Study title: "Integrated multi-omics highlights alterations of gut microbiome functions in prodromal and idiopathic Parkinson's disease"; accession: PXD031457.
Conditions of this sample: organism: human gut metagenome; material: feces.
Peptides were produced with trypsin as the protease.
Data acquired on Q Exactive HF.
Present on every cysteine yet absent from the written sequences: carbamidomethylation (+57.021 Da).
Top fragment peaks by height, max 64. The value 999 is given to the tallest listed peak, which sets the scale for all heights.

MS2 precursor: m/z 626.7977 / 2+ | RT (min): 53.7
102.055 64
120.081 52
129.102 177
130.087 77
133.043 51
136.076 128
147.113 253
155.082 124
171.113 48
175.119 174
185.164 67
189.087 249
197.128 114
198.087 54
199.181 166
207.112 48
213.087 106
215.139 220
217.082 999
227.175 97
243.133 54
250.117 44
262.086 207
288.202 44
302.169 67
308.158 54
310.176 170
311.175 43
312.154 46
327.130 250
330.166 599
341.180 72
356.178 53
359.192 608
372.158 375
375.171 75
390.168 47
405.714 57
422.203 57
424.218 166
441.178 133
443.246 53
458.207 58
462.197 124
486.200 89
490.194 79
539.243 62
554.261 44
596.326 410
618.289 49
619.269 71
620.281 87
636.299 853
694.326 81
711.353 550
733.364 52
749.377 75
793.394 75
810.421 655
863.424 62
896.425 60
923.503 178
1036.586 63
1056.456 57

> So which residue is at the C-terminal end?
Lysine (K)

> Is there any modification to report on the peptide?
Yes. Reportable: oxidation on M3.

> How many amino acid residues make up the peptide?
Residue count: 10.

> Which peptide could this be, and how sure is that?
* ELM[Oxidation]NIPDNYK (99%)

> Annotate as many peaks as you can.
102.055 is a1, 129.102 is y1-18, 130.087 is y1-17, 136.076 is imm Y, 147.113 is y1, 215.139 is a2, 243.133 is b2, 310.176 is y2, 311.175 is y2 13C, 327.130 is internal PDN, 372.158 is b3-18, 375.171 is internal LM[Oxidation]N, 390.168 is b3, 424.218 is y3, 486.200 is b4-18, 490.194 is internal PDNY, 539.243 is y4, 618.289 is prec-17^2+, 619.269 is y5-17, 636.299 is y5, 749.377 is y6, 863.424 is y7